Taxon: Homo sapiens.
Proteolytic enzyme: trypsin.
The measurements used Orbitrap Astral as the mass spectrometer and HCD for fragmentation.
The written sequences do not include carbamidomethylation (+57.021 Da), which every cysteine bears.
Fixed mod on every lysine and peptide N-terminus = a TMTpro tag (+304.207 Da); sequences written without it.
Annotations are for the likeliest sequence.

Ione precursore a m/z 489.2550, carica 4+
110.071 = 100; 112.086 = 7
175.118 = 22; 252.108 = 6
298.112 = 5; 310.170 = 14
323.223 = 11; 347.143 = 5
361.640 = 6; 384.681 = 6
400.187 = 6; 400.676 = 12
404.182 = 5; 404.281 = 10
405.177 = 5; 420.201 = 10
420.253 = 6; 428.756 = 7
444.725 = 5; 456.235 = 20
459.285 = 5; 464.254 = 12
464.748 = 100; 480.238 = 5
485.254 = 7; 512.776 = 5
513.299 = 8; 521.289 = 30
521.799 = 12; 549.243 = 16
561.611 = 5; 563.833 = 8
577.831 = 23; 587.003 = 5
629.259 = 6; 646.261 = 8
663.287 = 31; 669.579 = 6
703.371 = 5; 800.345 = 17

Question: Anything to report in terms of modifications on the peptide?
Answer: The answer is no.

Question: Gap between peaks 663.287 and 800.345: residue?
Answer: That is a gap of 137.058, so it matches histidine (H) (residue mass 137.059).

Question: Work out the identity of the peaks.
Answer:
mz,ion
110.07,imm. H
112.09,imm. R-NH3
175.12,y1
252.11,internal HN
310.17,b5^3+
400.68,y6^2+
420.20,y3
456.24,b5-NH3^2+
464.75,b5^2+
512.78,b6-NH3^2+
521.29,b6^2+
549.24,y4
577.83,b7^2+
646.26,y5-NH3
663.29,y5
800.35,y6

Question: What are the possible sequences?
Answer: {"RTHNDIIHNENMR": "near certain, 99%"}

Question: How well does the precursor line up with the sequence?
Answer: The deviation from the calculated m/z of 489.2554 is -0.8 ppm.

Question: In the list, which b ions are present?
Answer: b5, b6 and b7.

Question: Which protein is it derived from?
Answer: Ezrin (EZR, P15311), residues 547 to 559.